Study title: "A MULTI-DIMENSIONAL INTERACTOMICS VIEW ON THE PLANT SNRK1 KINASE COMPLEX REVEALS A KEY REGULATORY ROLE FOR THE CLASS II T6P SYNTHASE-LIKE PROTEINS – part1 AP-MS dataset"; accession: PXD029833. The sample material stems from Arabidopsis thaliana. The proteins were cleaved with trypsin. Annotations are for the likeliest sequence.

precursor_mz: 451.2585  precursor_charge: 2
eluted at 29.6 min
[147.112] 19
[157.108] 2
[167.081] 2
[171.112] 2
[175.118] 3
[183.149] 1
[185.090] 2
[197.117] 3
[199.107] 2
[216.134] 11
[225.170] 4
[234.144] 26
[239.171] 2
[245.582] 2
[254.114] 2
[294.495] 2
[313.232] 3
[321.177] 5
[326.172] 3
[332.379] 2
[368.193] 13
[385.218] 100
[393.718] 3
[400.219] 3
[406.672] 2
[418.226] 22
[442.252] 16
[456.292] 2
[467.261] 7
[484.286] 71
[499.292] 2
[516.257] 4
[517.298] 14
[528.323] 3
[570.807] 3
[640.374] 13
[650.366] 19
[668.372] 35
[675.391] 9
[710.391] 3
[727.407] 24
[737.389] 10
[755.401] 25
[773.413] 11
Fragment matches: 147.112 y1, 167.081 internal PS-H2O, 185.090 internal PS, 216.134 y2-H2O, 234.144 y2, 321.177 y3, 326.172 b6-NH3++, 368.193 b3-NH3, 385.218 b3, 400.219 y4-H2O, 418.226 y4, 442.252 parent-H2O++, 456.292 a4, 467.261 b4-NH3, 484.286 b4, 517.298 y5, 640.374 a6, 668.372 b6, 727.407 a7, 737.389 b7-H2O, 755.401 b7
Hits:
* RIDVPSSK (confident)
Mods: none; Formula: C38H68N12O13; Monoisotopic mass: 900.5029 Da; Matched intensity: 83%; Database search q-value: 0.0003; Observed mass: 900.502 Da; Stretches of unproven order: R1-D3